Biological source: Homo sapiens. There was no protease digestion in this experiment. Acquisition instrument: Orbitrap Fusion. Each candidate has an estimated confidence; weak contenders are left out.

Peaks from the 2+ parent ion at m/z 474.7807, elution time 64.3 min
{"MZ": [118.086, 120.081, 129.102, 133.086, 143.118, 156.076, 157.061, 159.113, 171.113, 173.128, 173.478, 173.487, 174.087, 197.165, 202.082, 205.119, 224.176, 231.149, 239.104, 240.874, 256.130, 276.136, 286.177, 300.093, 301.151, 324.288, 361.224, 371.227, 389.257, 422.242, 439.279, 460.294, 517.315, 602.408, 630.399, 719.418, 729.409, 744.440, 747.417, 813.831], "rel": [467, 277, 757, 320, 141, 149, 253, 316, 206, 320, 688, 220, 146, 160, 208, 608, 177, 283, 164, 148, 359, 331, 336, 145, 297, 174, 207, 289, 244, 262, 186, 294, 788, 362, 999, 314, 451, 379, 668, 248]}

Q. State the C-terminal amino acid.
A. V, valine.

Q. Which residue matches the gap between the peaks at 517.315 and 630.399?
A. The difference is 113.084, which corresponds to leucine or isoleucine (L/I), residue mass 113.084.

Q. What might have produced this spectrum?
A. KLFAGINSV (99%)

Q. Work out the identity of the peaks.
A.
- y1, 118.086
- y2, 205.119
- b3, 389.257
- b4, 460.294
- b5, 517.315
- b6, 630.399
- b7, 744.440
- y3-H2O, 301.151
- b2-H2O, 224.176
- a6, 602.408
- internal FAG, 276.136
- immonium F, 120.081